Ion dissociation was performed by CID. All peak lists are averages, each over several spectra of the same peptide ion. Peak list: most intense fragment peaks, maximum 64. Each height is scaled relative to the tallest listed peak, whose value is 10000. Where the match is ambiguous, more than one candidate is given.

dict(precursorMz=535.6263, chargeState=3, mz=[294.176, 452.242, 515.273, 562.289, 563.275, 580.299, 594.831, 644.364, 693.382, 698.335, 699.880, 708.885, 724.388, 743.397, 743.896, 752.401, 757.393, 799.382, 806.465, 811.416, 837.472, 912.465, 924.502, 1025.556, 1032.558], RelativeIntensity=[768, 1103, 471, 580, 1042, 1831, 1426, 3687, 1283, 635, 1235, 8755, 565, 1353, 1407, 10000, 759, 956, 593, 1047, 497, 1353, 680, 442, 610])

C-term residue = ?
K (lysine).

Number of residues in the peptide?
Peptide length = 14 residues.

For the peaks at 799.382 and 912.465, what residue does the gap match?
The match is leucine or isoleucine (L/I): gap 113.083, residue mass 113.084.

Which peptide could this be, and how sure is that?
#1 TSEVRPELLQGTFK [99%]

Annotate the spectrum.
294.176 y2
452.242 y4
562.289 y5-H2O
563.275 y5-NH3
580.299 y5
594.831 y10^2
644.364 y11^2
693.382 y6
699.880 y12-H2O^2
708.885 y12^2
743.397 y13-H2O^2
743.896 y13-H2O^2 iso1
752.401 y13^2
799.382 b7
806.465 y7
912.465 b8
1025.556 b9
1032.558 y9

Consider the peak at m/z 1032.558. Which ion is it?
At m/z 1032.558 the ion is y9, which denotes the last 9 residues (PELLQGTFK), charge 1+.

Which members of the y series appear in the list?
y2, y4, y5, y6, y7, y9, y10, y11, y12 and y13.

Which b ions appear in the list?
b7, b8 and b9.